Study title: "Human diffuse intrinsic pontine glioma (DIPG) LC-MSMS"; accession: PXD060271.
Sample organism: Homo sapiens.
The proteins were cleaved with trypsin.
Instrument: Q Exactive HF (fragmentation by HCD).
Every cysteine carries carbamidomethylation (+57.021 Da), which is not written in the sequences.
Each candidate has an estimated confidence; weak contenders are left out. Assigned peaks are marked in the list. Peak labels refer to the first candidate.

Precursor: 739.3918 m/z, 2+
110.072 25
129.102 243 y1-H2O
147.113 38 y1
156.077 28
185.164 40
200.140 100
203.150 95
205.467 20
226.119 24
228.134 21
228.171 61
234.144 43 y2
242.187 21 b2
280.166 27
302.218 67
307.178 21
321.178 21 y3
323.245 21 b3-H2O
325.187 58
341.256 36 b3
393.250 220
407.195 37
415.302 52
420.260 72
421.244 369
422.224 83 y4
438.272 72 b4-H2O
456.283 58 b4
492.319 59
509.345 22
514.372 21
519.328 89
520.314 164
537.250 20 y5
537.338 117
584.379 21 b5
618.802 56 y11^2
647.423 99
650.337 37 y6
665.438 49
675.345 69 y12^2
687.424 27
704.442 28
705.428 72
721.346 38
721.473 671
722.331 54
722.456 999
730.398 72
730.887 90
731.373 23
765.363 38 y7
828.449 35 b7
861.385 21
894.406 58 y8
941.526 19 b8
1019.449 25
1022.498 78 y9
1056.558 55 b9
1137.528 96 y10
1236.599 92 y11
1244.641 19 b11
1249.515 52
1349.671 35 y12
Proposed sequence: KLVDKEDIDTSSK, probability 0.99
Mods: none | Mass error: +1.3 ppm | Explained intensity: 25% | Backbone bonds with an ion: 12 of 12 | Protein's organism: Homo sapiens | Measured neutral mass: 1476.769 Da